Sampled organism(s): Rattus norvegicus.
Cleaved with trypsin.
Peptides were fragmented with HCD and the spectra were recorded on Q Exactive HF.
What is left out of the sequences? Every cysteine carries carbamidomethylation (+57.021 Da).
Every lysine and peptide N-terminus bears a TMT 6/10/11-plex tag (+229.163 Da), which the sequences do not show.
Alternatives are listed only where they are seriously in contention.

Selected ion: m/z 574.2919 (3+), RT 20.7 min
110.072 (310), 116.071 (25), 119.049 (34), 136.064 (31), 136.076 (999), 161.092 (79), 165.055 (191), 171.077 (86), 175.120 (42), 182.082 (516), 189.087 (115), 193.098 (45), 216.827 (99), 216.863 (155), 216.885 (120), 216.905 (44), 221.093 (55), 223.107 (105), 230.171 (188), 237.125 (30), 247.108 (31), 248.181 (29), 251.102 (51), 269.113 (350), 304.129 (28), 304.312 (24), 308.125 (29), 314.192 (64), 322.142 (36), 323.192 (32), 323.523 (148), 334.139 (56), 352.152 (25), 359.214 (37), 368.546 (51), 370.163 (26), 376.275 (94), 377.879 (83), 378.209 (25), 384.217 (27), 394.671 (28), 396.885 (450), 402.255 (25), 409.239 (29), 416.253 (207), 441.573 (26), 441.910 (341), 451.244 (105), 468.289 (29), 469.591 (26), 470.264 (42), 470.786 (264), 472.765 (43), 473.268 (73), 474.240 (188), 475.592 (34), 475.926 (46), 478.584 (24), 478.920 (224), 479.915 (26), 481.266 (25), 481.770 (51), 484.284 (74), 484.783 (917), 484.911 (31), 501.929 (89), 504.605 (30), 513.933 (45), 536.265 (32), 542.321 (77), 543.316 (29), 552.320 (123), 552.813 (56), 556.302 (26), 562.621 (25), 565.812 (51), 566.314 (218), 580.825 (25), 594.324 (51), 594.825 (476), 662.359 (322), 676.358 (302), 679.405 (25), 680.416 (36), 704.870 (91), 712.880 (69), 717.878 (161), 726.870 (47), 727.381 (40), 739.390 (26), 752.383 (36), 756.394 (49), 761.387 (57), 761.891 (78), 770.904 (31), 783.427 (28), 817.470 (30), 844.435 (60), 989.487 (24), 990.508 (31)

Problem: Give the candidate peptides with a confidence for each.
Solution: EDKHYGYTSY
Match probability: 0.99
Other possibilities: none

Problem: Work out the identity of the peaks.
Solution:
m/z 182.08: y1
m/z 269.11: y2
m/z 370.16: y3
m/z 359.21: b1
m/z 474.24: b2
m/z 416.25: b3^2
m/z 484.78: b4^2
m/z 566.31: b5^2
m/z 594.83: b6^2
m/z 676.36: b7^2
m/z 251.10: y2-H2O
m/z 352.15: y3-H2O
m/z 717.88: b8-H2O^2
m/z 761.39: b9-H2O^2
m/z 761.89: b9-NH3^2
m/z 161.09: int. TS-CO
m/z 171.08: int. TS-H2O
m/z 189.09: int. TS
m/z 193.10: int. YG-CO
m/z 221.09: int. YG
m/z 304.13: int. GYT-H2O
m/z 322.14: int. GYT
m/z 110.07: immonium H
m/z 136.08: immonium Y
m/z 230.17: whole tag

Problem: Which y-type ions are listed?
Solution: y1, y2 and y3.

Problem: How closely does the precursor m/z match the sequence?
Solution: m/z (calc) = 574.2909; error = +1.7 ppm.

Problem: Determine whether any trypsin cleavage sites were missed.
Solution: n = 1; after K3.

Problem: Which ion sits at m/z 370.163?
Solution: At m/z 370.163 the ion is y3, which denotes the last 3 residues (TSY), charge 1+.